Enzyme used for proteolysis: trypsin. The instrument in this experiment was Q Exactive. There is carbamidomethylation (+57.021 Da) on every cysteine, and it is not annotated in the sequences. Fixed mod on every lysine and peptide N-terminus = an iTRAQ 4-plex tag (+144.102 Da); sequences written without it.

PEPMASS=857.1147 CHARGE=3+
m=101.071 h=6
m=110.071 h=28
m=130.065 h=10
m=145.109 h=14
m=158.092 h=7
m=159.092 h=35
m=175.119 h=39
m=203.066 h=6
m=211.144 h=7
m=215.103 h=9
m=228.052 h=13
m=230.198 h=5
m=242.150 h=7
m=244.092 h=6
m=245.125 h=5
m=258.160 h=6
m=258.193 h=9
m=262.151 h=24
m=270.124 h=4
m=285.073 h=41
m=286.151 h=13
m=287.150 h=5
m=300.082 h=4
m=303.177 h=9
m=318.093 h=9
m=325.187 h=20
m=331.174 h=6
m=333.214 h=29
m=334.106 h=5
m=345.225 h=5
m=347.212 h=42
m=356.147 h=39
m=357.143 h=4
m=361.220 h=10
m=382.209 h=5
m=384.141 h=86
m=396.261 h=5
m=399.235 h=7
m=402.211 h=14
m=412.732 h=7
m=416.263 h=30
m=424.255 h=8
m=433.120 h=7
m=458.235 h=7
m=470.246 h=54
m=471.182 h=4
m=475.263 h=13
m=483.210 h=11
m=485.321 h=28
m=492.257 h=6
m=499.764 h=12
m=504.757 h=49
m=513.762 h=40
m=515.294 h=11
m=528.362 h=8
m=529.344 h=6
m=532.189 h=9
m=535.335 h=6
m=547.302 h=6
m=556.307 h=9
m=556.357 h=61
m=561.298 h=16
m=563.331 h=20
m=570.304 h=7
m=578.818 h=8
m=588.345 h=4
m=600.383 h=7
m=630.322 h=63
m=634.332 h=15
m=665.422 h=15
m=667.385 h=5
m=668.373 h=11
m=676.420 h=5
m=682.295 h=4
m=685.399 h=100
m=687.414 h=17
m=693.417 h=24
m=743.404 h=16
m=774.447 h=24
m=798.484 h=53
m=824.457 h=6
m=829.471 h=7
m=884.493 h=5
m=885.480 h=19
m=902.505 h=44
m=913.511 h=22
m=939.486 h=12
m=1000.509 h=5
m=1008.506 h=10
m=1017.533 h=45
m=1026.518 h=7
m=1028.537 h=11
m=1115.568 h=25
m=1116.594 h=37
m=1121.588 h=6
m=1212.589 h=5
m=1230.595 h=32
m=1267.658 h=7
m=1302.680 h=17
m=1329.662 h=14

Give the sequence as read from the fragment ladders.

The precursor has m/z 857.1147 and charge 3+, which gives a neutral mass of 2568.322 Da.

y ions in order from the C-terminus, measured from water plus a proton (19.018):
y1 175.119: +156.101 = R
y2 303.177: +128.058 = Q
y3 416.263: +113.086 = L/I
y4 529.344: +113.081 = L/I
y5 600.383: +71.039 = A
y6 687.414: +87.031 = S
y7 774.447: +87.033 = S
y8 902.505: +128.058 = Q
y9 1017.533: +115.028 = D
y10 1116.594: +99.061 = V
y11 1302.680: +186.086 = W
Subtracting the last y ion from MH+: 1266.65 = a gap, left open

b ladder (N-terminus first), start = proton (1.007):
b1 258.193: +257.186 = L/I with the terminal +144.10
b3 485.321: +227.128 = a gap that may be A + R, or L/I + N, or Q + V (this step gives no order)
b4 556.357: +71.036 = A
b5 693.417: +137.060 = H
b6 824.457: +131.040 = M
b7 939.486: +115.029 = D
b8 1026.518: +87.032 = S
b10 1267.658: +241.140 = a gap that may be L/I + Q (this step gives no order)

Result: L[227.128 Da]AHMDS[241.140 Da]WVDQSSALLQR, incomplete where a mass is shown. Each L may be isoleucine.

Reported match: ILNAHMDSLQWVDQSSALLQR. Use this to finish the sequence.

LN weighs 227.127, for the gap of 227.128.
LQ weighs 241.143, for the gap of 241.140.
Calculated mass 2568.324 Da; observed 2568.322 Da.

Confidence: very high, 99%
Marked peaks: 175.119 = y1, 303.177 = y2, 416.263 = y3, 529.344 = y4, 600.383 = y5, 687.414 = y6, 774.447 = y7, 902.505 = y8, 1017.533 = y9, 1116.594 = y10, 1302.680 = y11, 258.193 = b1, 485.321 = b3, 556.357 = b4, 693.417 = b5, 347.212 = b5++, 824.457 = b6, 412.732 = b6++, 939.486 = b7, 470.246 = b7++, 1026.518 = b8, 513.762 = b8++, 570.304 = b9++, 1267.658 = b10, 634.332 = b10++, 158.092 = y1-NH3, 286.151 = y2-NH3, 399.235 = y3-NH3, 884.493 = y8-H2O, 885.480 = y8-NH3, 1000.509 = y9-NH3, 1008.506 = b8-H2O, 504.757 = b8-H2O++, 1121.588 = b9-H2O, 561.298 = b9-H2O++, 230.198 = a1, 528.362 = a4, 665.422 = a5, 203.066 = internal-DS, 215.103 = internal-VD, 242.150 = internal-LQ, 244.092 = internal-DQ, 334.106 = internal-MDS, 101.071 = imm(Q), 110.071 = imm(H), 159.092 = imm(W), 145.109 = intact tag